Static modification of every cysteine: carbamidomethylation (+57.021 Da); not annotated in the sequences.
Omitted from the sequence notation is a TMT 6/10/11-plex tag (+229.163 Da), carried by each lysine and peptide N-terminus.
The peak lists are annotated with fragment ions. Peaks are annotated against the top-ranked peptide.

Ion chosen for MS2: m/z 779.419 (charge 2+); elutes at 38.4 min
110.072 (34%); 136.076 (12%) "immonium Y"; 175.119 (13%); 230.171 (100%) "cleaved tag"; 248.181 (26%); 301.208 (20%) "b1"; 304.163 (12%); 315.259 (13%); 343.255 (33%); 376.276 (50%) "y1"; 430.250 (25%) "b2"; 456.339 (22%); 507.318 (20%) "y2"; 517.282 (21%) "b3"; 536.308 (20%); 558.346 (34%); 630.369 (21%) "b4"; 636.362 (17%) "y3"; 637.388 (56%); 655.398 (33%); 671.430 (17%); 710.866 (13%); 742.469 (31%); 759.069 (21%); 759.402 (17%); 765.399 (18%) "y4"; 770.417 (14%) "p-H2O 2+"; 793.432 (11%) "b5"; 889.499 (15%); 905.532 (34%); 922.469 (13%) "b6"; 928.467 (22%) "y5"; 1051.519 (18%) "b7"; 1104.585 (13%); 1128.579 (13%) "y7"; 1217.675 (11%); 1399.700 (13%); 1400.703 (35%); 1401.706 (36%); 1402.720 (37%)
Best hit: AESIYEEMK
Certainty: 0.99
Other possibilities: n/a
PTMs: only the fixed ones | Chemical formula: C63[13C]8H114N12[15N]2O22S | Calculated monoisotopic mass: 1556.8162 Da | Explained intensity: 40% | Protein: Trafficking protein particle complex subunit 8 (Trappc8, F1M9W9)

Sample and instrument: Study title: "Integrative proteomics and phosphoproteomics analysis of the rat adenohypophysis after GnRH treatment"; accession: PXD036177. Sample species: Rattus norvegicus. The sample: material: adenohypophysis; multiplexed conditions: negative control and GnRH (gonadorelin) treated. The protein sample was treated with trypsin for digestion. Fragment spectra were generated by HCD and measured on Q Exactive HF.